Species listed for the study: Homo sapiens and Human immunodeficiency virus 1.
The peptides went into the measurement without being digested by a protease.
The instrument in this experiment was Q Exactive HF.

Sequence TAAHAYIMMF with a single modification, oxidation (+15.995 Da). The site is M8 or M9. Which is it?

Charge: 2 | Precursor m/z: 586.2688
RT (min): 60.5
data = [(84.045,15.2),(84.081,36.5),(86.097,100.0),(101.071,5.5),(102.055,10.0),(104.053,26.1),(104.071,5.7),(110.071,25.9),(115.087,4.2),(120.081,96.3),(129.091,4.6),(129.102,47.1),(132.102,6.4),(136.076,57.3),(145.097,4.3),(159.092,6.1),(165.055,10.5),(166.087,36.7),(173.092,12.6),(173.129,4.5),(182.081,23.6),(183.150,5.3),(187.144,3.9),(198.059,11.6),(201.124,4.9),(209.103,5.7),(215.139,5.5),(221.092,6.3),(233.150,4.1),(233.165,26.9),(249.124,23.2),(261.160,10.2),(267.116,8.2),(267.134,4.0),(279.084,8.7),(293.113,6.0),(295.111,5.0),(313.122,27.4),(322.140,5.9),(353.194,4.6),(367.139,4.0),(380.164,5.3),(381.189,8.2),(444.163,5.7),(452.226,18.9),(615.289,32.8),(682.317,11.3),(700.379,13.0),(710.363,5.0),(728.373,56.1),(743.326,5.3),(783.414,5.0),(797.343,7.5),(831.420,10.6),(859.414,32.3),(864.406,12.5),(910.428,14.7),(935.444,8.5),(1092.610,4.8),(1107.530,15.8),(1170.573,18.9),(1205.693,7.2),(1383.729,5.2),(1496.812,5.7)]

For y2+ at 313.122 and b8+ at 859.414, M9 gives a match and placement on M8 gives none. The modified residue is M9: TAAHAYIMM[Oxidation]F.

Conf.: 99%
Assignments: 166.087 -> y1+, 313.122 -> y2+, 444.163 -> y3+, 173.092 -> b2+, 381.189 -> b4+, 452.226 -> b5+, 615.289 -> b6+, 728.373 -> b7+, 859.414 -> b8+, 249.124 -> y2-CH4SO+, 295.111 -> y2-H2O+, 380.164 -> y3-CH4SO+, 864.406 -> y7-CH4SO+, 935.444 -> y8-CH4SO+, 710.363 -> b7-H2O+, 145.097 -> a2+, 353.194 -> a4+, 700.379 -> a7+, 831.420 -> a8+, 209.103 -> internal AH, 279.084 -> internal MM[Oxidation], 86.097 -> imm L/I, 104.053 -> imm M, 110.071 -> imm H, 120.081 -> imm F, 136.076 -> imm Y